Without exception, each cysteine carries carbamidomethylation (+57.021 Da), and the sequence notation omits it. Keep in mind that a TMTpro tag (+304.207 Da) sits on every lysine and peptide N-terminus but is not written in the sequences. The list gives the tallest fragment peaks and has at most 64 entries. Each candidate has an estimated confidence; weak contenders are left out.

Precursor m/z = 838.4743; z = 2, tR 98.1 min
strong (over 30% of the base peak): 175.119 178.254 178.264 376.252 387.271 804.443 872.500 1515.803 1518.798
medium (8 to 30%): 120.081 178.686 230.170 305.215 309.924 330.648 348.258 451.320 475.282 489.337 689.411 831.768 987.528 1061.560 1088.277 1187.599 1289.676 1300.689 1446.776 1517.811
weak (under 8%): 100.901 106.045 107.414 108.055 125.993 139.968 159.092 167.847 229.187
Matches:
1. ALAEDWALDLVR, almost certain
Modified residues: only the fixed ones; Chemical formula: C70[13C]7H123N17[15N]2O22; Monoisotopic mass: 1674.9266 Da; Matched intensity: 49%; Bond coverage: 7 of 11; From protein: Adenylyltransferase and sulfurtransferase MOCS3 (Mocs3, A2BDX3); Protein positions: 160-171; Protein's organism: Mus musculus
Ion assignments: W immonium at 159.09, y1 at 175.12, tag ion at 305.22, a1 at 348.26, b1 at 376.25, y3 at 387.27, b2 at 489.34, b4 at 689.41, b5 at 804.44, y7 at 872.50, y8 at 987.53, b7 at 1061.56, y10 at 1187.60, b9 at 1289.68, y11 at 1300.69

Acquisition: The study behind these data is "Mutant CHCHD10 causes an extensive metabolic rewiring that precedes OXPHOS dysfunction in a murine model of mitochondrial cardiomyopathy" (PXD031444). Species: Mus musculus. Recorded for this sample: material: heart. The digest was prepared with trypsin. Spectra were recorded on Orbitrap Fusion Lumos using HCD fragmentation.